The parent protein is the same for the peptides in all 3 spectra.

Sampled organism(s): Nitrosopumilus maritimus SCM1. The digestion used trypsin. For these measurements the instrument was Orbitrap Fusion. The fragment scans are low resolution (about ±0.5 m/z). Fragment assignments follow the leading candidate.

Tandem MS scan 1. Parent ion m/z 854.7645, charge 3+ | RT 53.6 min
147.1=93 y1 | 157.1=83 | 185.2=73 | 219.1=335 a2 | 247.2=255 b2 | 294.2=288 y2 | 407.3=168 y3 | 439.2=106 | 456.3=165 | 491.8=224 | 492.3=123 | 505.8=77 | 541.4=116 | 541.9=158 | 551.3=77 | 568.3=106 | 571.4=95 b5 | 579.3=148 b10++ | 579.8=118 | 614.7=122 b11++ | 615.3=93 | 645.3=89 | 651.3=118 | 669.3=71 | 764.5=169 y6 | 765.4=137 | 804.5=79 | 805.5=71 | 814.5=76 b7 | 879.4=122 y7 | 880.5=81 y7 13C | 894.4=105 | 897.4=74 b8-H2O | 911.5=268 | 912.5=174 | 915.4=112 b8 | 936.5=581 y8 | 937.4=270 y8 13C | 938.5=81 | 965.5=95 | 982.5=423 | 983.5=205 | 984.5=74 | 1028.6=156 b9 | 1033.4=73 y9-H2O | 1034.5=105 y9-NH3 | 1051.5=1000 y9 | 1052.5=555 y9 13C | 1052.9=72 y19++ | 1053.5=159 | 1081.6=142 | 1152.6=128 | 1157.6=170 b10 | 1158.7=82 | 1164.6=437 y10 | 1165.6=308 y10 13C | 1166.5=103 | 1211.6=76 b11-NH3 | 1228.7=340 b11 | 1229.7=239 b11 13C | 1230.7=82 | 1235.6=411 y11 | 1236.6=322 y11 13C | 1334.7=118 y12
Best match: VFPNLNETLEAVALDGDNNEIFK
Estimated probability: 99%

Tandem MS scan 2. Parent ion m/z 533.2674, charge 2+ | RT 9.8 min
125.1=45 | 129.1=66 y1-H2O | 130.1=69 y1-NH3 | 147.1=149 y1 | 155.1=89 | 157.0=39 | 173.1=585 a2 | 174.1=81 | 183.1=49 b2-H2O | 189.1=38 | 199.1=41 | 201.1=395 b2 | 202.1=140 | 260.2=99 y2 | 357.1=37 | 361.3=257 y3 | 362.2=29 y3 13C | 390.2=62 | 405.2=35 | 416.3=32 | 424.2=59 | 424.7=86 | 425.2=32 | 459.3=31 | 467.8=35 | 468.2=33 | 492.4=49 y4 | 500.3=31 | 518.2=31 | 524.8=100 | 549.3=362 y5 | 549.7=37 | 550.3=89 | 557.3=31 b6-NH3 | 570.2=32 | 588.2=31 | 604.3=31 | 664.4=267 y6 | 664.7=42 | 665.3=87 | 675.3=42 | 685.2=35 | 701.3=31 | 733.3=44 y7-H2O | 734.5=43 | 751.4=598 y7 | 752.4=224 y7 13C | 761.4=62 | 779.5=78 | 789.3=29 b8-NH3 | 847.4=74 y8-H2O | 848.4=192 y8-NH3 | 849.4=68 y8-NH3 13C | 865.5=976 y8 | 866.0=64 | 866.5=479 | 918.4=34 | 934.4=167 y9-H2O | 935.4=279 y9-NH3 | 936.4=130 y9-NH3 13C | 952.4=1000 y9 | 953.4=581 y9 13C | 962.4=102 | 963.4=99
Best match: LSNSDGMTLK
Estimated probability: 99%

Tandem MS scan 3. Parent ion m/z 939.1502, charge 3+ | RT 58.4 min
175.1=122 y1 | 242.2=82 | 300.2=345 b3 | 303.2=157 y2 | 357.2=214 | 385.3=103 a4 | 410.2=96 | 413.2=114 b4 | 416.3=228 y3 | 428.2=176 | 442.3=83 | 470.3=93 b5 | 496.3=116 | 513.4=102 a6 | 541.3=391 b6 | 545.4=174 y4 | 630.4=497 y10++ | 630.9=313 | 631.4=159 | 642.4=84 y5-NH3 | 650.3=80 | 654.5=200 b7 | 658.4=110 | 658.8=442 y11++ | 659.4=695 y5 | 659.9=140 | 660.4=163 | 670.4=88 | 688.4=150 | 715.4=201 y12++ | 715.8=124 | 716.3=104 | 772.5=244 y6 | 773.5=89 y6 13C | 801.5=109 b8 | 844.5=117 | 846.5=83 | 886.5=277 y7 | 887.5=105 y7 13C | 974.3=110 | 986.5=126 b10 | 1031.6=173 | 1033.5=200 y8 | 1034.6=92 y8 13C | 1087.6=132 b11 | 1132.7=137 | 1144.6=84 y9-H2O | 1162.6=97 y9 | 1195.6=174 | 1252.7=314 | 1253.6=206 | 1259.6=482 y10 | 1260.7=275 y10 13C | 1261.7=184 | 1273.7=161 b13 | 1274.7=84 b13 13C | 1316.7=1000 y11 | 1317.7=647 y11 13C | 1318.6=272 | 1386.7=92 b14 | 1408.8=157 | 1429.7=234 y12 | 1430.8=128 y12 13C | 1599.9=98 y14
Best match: ADIIGAIFGQTEGLLGPEM[Oxidation]NLNELQR
Estimated probability: 99%

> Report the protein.
DNA primase DnaG (dnaG, A9A2F9).

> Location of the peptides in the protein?
ADIIGAIFGQTEGLLGPEMNLNELQR (24-49), VFPNLNETLEAVALDGDNNEIFK (292-314), LSNSDGMTLK (363-372).

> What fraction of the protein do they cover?
Out of 380 residues, 59; that is 16%.